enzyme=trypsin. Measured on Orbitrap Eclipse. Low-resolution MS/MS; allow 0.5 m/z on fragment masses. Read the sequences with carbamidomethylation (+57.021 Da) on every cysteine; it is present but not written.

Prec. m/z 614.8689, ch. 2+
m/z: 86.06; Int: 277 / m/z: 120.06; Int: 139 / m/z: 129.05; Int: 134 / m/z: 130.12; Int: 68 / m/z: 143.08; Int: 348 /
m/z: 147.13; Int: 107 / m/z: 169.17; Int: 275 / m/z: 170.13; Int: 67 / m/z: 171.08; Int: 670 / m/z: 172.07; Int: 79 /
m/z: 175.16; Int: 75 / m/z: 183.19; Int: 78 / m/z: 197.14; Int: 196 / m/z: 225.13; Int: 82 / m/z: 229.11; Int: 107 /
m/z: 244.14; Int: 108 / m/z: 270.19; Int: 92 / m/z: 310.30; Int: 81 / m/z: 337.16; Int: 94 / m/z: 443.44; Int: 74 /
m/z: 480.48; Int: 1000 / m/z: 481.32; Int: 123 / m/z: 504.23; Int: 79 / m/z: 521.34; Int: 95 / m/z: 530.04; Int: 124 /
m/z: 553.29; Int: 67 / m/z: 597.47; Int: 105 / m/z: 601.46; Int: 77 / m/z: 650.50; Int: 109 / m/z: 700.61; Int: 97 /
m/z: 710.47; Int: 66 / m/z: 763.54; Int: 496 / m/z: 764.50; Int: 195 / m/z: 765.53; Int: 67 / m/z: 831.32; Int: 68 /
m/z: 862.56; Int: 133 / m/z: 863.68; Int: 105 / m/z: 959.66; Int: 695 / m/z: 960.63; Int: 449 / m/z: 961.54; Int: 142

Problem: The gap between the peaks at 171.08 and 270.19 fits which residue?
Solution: Taking the difference yields 99.11, in agreement with valine (V), residue mass 99.07.

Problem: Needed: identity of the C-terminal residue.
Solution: K = lysine.

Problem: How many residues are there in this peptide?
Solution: 11 amino acid residues.

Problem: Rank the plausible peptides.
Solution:
1. AVVPVIENFLK (prob. 99%)

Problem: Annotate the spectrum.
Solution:
- 86.06: immonium L/I
- 120.06: immonium F
- 129.05: y1-H2O
- 143.08: a2
- 147.13: y1
- 171.08: b2
- 270.19: b3
- 480.48: y8^2
- 504.23: y4-NH3
- 521.34: y4
- 530.04: y9^2
- 650.50: y5
- 763.54: y6
- 764.50: y6 iso1
- 862.56: y7
- 959.66: y8
- 960.63: y8 iso1

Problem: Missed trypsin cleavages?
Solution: No, none.

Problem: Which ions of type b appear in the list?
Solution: b2 and b3.

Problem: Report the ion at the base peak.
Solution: The peak at m/z 480.48 is the ion y8^2, which here means the last 8 residues (PVIENFLK), charge 2+.

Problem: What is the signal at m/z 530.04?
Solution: The peak at m/z 530.04 comes from y9^2, that is, the last 9 residues (VPVIENFLK), charge 2+.